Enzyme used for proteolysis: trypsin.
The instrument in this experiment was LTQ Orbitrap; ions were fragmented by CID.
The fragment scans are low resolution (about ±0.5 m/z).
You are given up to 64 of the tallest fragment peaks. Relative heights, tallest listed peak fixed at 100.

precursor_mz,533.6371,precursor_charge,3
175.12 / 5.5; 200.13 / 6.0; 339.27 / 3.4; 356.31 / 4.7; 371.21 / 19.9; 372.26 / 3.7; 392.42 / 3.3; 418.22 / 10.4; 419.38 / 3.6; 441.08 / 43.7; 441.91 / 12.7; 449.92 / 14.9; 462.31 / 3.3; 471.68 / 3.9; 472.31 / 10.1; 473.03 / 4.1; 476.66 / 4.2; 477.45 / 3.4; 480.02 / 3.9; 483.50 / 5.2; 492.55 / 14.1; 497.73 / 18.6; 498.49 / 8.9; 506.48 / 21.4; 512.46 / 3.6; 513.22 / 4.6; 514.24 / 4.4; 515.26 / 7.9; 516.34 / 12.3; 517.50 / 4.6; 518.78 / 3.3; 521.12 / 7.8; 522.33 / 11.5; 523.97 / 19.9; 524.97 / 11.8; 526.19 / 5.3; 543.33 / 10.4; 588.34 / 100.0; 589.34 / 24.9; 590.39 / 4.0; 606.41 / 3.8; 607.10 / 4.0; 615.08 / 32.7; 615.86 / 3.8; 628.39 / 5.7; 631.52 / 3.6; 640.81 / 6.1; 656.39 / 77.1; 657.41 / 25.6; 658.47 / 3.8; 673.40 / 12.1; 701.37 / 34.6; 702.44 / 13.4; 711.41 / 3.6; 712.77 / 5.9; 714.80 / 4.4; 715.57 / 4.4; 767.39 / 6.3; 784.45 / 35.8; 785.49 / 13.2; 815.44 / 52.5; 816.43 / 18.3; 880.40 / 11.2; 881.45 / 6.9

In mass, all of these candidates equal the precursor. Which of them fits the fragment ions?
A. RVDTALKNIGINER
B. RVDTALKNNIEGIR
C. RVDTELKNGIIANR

The answer is A. b and y ions matched to peaks: 15 for A, 13 for B and 7 for C.

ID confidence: 99%
Annotation: 175.12 (y(1)), 371.21 (b(3)), 372.26 (b(3) isotope), 418.22 (y(3)), 419.38 (y(3) isotope), 449.92 (b(8)++), 472.31 (b(4) or y(8)++), 506.48 (b(9)++), 543.33 (b(5)), 588.34 (y(5)), 589.34 (y(5) isotope), 615.08 (y(11)++), 628.39 (a(6)), 656.39 (b(6)), 657.41 (b(6) isotope), 701.37 (y(6)), 702.44 (y(6) isotope), 784.45 (b(7)), 785.49 (b(7) isotope), 815.44 (y(7)), 816.43 (y(7) isotope)